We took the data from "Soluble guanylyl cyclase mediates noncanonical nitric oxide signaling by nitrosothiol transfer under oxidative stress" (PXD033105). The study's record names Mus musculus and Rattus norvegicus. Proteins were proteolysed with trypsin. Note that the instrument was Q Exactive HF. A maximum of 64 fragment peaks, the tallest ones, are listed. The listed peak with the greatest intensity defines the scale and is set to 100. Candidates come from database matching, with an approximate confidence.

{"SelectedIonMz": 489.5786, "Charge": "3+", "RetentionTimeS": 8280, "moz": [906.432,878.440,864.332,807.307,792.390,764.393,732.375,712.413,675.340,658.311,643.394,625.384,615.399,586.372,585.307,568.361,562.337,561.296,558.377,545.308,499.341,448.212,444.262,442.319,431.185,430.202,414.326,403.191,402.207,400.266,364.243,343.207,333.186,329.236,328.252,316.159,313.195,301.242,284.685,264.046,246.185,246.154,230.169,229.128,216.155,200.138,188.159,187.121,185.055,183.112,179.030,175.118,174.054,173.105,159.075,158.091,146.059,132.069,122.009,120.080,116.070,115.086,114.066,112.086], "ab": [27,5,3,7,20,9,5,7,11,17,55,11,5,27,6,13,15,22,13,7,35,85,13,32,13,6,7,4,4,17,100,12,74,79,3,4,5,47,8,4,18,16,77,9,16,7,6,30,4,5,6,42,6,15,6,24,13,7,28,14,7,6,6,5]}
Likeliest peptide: (tmt)-VIGSGC(mmts)NLDSAR
P(correct): 99%
Other candidates: -
Modified residues: a TMT 6/10/11-plex tag on the N-terminus and methylthio (MMTS) blocking on C6
Bond coverage: 11 of 11
Stretches of unproven order: none
Labelled peaks:
m/z 112.086: immonium R-NH3
m/z 158.091: y1-NH3
m/z 159.075: int(SA)
m/z 175.118: y1
m/z 229.128: y2-NH3
m/z 230.169: whole tag
m/z 246.154: y2
m/z 264.046: int(C(mmts)N)
m/z 301.242: a1
m/z 316.159: y3-NH3
m/z 329.236: b1
m/z 333.186: y3
m/z 414.326: a2
m/z 430.202: y4-H2O
m/z 431.185: y4-NH3
m/z 442.319: b2
m/z 448.212: y4
m/z 499.341: b3
m/z 558.377: a4
m/z 561.296: y5
m/z 568.361: b4-H2O
m/z 586.372: b4
m/z 615.399: a5
m/z 625.384: b5-H2O
m/z 643.394: b5
m/z 658.311: y6-NH3
m/z 675.340: y6
m/z 764.393: a6
m/z 792.390: b6
m/z 807.307: y7-NH3
m/z 864.332: y8-NH3
m/z 878.440: a7
m/z 906.432: b7